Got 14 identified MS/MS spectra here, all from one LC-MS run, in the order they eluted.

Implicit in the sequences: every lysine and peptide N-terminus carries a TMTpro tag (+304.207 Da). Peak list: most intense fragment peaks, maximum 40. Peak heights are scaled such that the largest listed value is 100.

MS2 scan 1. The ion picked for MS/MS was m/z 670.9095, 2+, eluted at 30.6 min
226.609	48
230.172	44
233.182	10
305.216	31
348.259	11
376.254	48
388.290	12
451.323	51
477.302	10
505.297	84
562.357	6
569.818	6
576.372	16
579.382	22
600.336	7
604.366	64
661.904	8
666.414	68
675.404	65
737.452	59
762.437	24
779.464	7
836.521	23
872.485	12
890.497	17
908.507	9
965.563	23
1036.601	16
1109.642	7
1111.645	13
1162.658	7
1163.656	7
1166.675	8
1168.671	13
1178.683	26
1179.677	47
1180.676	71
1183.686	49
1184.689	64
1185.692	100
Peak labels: 305.216 whole tag, 348.259 a1, 376.254 b1, 451.323 y1, 477.302 a2, 505.297 b2, 562.357 y2-NH3, 576.372 a3, 579.382 y2, 604.366 b3, 661.904 precursor-H2O^2+, 666.414 y3, 675.404 b4, 737.452 y4, 762.437 b5, 836.521 y5, 872.485 b6-H2O, 890.497 b6, 965.563 y6
Proposed peptide: AEVASQK
Estimated confidence: near certain
Molecular formula: C46[13C]14H103N11[15N]4O18
Intensity explained: 53%
Observed mass: 1339.804 Da

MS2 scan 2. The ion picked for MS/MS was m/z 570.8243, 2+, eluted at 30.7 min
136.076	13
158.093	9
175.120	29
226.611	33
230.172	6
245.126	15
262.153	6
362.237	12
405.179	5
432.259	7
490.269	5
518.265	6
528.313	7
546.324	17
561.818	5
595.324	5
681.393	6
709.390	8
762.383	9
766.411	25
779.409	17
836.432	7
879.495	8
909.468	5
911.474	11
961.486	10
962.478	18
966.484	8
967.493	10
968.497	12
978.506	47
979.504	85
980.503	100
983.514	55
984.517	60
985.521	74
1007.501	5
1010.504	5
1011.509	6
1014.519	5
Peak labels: 136.076 Y immonium, 158.093 y1-NH3, 175.120 y1, 245.126 y2-NH3, 262.153 y2, 362.237 b1, 405.179 int PSYG, 432.259 y4, 518.265 int PSYGL, 528.313 b3-H2O, 546.324 b3, 561.818 precursor-H2O^2+, 595.324 y5, 681.393 a4, 709.390 b4, 762.383 y7-NH3, 766.411 b5, 779.409 y7, 879.495 b6
Proposed peptide: GPSYGLSR
Estimated confidence: near certain
Molecular formula: C44[13C]7H82N12[15N]2O15
Intensity explained: 27%
Observed mass: 1139.634 Da

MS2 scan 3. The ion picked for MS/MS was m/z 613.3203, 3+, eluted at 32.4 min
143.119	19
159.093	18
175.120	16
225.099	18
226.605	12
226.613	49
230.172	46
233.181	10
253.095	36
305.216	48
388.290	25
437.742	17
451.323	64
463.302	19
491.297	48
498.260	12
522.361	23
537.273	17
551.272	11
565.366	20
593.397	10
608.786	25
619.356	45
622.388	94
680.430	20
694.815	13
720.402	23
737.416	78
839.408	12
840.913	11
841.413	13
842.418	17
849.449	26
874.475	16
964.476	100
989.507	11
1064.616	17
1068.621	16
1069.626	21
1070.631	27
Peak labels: 159.093 W immonium, 225.099 int DH-CO, 253.095 int DH, 305.216 whole tag, 437.742 y5^2+, 451.323 y1, 463.302 a1, 491.297 b1, 551.272 b6^2+, 565.366 y2, 608.786 b7^2+, 619.356 b2, 622.388 y3, 720.402 b3, 737.416 y4, 849.449 b4, 874.475 y5, 964.476 b5, 989.507 y6
Proposed peptide: WQTEDHDGNK
Estimated confidence: near certain
Molecular formula: C67[13C]14H122N18[15N]4O26
Intensity explained: 64%
Observed mass: 1836.939 Da

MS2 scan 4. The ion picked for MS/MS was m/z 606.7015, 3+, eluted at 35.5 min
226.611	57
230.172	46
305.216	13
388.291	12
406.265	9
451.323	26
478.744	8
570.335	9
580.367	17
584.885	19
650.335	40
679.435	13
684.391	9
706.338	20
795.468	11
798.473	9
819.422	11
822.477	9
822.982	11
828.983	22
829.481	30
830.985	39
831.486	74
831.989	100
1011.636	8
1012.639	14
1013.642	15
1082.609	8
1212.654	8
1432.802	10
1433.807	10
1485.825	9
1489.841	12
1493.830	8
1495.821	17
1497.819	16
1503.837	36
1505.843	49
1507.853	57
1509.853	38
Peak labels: 305.216 whole tag, 406.265 b1, 451.323 y1, 570.335 b5^2+, 580.367 y2, 584.885 y5^2+, 650.335 b3, 679.435 y3, 684.391 b7^2+
Proposed peptide: TEDGKVEK
Estimated confidence: near certain
Molecular formula: C61[13C]21H139N13[15N]6O25
Intensity explained: 17%
Observed mass: 1817.083 Da

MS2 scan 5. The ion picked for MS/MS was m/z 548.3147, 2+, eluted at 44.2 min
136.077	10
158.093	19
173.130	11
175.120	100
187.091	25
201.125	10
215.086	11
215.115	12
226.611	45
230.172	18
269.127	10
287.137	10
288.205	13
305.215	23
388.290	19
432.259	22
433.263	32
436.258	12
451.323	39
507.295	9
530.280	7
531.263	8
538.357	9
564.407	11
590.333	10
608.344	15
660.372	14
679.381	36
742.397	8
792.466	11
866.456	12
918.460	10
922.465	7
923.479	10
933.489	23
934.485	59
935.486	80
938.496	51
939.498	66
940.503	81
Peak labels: 158.093 y1-NH3, 175.120 y1, 287.137 y2-NH3, 305.215 whole tag, 436.258 b1, 507.295 b2, 590.333 b3-H2O, 608.344 b3, 660.372 y6, 679.381 b4, 792.466 b5
Proposed peptide: MATALER
Estimated confidence: near certain
Molecular formula: C40[13C]7H83N11[15N]2O14S
Intensity explained: 26%
Observed mass: 1094.615 Da

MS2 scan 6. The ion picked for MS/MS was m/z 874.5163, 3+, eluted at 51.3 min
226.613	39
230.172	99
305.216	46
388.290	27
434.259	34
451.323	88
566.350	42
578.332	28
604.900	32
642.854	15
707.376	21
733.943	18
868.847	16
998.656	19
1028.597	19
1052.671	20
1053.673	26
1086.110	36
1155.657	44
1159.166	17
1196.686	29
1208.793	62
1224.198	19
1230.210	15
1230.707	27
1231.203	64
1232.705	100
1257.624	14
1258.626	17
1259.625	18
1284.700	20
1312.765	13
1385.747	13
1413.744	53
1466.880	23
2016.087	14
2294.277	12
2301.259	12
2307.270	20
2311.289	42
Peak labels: 305.216 whole tag, 434.259 b1, 451.323 y1, 566.350 y2, 578.332 b5^2+, 604.900 y5^2+, 642.854 b6^2+, 707.376 b7^2+, 733.943 y7^2+, 868.847 precursor-NH3^3+, 998.656 y3, 1028.597 b10^2+, 1086.110 b11^2+, 1155.657 b5, 1208.793 y5, 1284.700 b6, 1385.747 a7, 1413.744 b7, 1466.880 y7
Proposed peptide: ESSKDEEPLKDK
Estimated confidence: near certain
Molecular formula: C90[13C]28H197N19[15N]8O37
Intensity explained: 49%
Observed mass: 2620.527 Da

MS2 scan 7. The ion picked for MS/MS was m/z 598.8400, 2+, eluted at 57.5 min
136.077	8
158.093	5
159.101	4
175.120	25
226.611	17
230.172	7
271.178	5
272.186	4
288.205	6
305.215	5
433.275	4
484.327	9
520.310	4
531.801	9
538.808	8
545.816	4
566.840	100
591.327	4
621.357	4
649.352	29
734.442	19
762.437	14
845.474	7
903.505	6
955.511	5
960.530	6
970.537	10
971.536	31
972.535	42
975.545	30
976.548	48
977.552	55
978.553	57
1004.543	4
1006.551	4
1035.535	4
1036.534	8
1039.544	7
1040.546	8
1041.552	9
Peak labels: 158.093 y1-NH3, 175.120 y1, 271.178 y2-NH3, 288.205 y2, 305.215 whole tag, 433.275 b2, 484.327 y4-CH4SO, 520.310 b3, 566.840 precursor-CH4SO^2+, 621.357 a4, 649.352 b4, 734.442 a5, 762.437 b5, 845.474 b6-CH4SO, 1004.543 b7-H2O
Proposed peptide: GASEIM[Oxidation]LR
Estimated confidence: near certain
Molecular formula: C44[13C]7H90N12[15N]2O16S
Intensity explained: 38%
Observed mass: 1195.665 Da

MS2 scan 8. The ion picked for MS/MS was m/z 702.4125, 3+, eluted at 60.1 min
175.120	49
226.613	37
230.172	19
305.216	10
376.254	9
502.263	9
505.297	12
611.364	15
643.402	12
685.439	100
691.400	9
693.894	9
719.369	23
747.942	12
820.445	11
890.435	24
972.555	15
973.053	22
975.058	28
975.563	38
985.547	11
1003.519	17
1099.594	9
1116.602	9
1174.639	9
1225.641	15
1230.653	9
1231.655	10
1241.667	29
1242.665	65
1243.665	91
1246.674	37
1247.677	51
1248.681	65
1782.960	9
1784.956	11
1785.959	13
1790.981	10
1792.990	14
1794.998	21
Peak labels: 175.120 y1, 305.216 whole tag, 376.254 b1, 505.297 b2, 611.364 y5, 643.402 y8^2+, 691.400 b7^2+, 747.942 b8^2+, 820.445 b5
Proposed peptide: AEVTDEKLHVTVR
Estimated confidence: very likely
Molecular formula: C80[13C]14H159N21[15N]4O28
Intensity explained: 14%
Observed mass: 2104.216 Da

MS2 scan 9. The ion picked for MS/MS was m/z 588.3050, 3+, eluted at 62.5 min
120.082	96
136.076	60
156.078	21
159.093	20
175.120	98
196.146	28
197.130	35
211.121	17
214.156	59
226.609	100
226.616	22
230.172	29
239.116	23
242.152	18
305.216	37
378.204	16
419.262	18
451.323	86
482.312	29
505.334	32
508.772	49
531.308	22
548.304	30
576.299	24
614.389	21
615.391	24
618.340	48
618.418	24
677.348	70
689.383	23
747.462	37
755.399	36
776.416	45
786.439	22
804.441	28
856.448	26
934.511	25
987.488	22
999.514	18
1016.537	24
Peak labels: 159.093 W immonium, 175.120 y1, 305.216 whole tag, 378.204 y6^2+, 419.262 b1, 531.308 y4, 548.304 b2, 618.340 y5, 677.348 b3, 755.399 y6, 776.416 b4, 856.448 y7, 987.488 y8
Proposed peptide: NEEVMTHSGLWR
Estimated confidence: near certain
Molecular formula: C70[13C]7H120N20[15N]2O23S
Intensity explained: 33%
Observed mass: 1761.893 Da

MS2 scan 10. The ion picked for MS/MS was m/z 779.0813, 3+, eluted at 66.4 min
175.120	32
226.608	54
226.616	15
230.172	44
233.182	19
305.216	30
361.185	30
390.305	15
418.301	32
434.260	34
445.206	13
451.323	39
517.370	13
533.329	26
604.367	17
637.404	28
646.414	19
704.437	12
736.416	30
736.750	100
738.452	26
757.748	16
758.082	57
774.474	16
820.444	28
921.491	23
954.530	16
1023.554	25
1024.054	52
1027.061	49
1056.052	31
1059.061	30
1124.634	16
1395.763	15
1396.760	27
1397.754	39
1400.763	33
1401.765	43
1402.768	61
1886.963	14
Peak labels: 175.120 y1, 305.216 whole tag, 390.305 a1, 418.301 b1, 517.370 b2, 646.414 b3, 757.748 precursor-CH4SO^3+, 774.474 b4
Proposed peptide: IVEQAKEM[Oxidation]TETM[Oxidation]ER
Estimated confidence: very likely
Molecular formula: C85[13C]14H169N21[15N]4O34S2
Intensity explained: 14%
Observed mass: 2334.222 Da

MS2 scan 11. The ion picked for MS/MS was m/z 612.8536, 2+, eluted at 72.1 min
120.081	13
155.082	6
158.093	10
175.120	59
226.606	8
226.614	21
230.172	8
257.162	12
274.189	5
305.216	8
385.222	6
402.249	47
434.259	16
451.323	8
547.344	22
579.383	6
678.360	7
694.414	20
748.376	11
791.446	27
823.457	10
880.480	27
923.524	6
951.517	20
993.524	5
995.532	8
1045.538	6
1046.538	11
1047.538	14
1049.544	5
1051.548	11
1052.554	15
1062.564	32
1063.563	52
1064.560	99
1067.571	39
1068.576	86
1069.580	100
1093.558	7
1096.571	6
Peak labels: 120.081 F immonium, 158.093 y1-NH3, 175.120 y1, 257.162 y2-NH3, 274.189 y2, 305.216 whole tag, 385.222 y4-NH3, 402.249 y4, 434.259 b1, 547.344 b2, 678.360 y6, 694.414 b3, 791.446 y7, 823.457 b4, 880.480 b5, 923.524 a6, 951.517 b6
Proposed peptide: ELFEGAVR
Estimated confidence: near certain
Molecular formula: C49[13C]7H90N12[15N]2O16
Intensity explained: 36%
Observed mass: 1223.693 Da

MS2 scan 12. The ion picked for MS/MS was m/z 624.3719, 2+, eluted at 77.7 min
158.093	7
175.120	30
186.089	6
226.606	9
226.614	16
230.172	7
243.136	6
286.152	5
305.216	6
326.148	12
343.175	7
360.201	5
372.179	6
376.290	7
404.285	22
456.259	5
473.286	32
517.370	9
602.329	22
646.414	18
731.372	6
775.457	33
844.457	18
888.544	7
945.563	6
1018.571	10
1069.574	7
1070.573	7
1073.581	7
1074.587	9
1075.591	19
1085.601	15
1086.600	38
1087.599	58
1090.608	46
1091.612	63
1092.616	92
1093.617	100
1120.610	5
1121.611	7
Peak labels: 158.093 y1-NH3, 175.120 y1, 286.152 y2-NH3, 305.216 whole tag, 343.175 y3-NH3, 360.201 y3, 372.179 int LEE, 376.290 a1, 404.285 b1, 456.259 y4-NH3, 473.286 y4, 517.370 b2, 602.329 y5, 646.414 b3, 731.372 y6, 775.457 b4, 844.457 y7, 888.544 b5, 945.563 b6
Proposed peptide: VLEELGQR
Estimated confidence: near certain
Molecular formula: C48[13C]7H95N13[15N]2O17
Intensity explained: 32%
Observed mass: 1246.729 Da

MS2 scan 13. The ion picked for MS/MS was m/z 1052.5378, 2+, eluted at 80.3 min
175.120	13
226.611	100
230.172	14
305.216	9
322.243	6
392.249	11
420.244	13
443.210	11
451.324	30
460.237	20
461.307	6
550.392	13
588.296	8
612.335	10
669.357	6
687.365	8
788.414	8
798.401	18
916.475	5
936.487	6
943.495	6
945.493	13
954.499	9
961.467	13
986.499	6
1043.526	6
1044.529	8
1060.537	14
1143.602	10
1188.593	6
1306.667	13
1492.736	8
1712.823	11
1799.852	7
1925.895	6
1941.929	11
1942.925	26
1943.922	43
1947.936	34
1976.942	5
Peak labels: 175.120 y1, 305.216 whole tag, 392.249 b1, 443.210 y4-NH3, 460.237 y4, 588.296 y5, 612.335 b3, 669.357 b4, 687.365 y6, 788.414 y7, 798.401 b5, 916.475 y8, 961.467 b6, 1043.526 precursor-H2O^2+, 1044.529 y9, 1060.537 b7, 1143.602 y10, 1188.593 b8, 1306.667 y11, 1492.736 y13, 1712.823 y15
Proposed peptide: SGYGEYVQQTVQPGMR
Estimated confidence: near certain
Molecular formula: C85[13C]7H143N23[15N]2O29S
Intensity explained: 38%
Observed mass: 2103.061 Da

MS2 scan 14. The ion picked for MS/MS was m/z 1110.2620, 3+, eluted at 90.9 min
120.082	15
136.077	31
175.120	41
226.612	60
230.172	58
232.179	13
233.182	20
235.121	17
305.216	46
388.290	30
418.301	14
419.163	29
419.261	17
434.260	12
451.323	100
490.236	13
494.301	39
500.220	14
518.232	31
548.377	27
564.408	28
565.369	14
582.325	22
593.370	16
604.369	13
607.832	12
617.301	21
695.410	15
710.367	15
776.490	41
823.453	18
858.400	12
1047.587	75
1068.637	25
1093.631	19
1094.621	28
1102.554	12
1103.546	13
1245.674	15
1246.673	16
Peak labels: 136.077 Y immonium, 305.216 whole tag, 419.261 b1, 451.323 y1, 564.408 y2, 582.325 b2, 695.410 b3, 776.490 y4, 1102.554 b6, 1245.674 y8, 1246.673 y8 13C
Proposed peptide: NYIYEDAYDKLSPENEPDLK
Estimated confidence: very likely
Molecular formula: C132[13C]21H233N27[15N]6O48
Intensity explained: 33%
Observed mass: 3327.764 Da

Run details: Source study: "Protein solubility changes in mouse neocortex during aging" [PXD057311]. Organism of origin: Mus musculus. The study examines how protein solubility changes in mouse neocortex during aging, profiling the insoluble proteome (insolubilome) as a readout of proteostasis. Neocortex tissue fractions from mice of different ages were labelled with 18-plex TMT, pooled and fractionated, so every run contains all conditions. The peptides come from proteins digested with trypsin. Spectra from Orbitrap Exploris 480, fragmentation method HCD.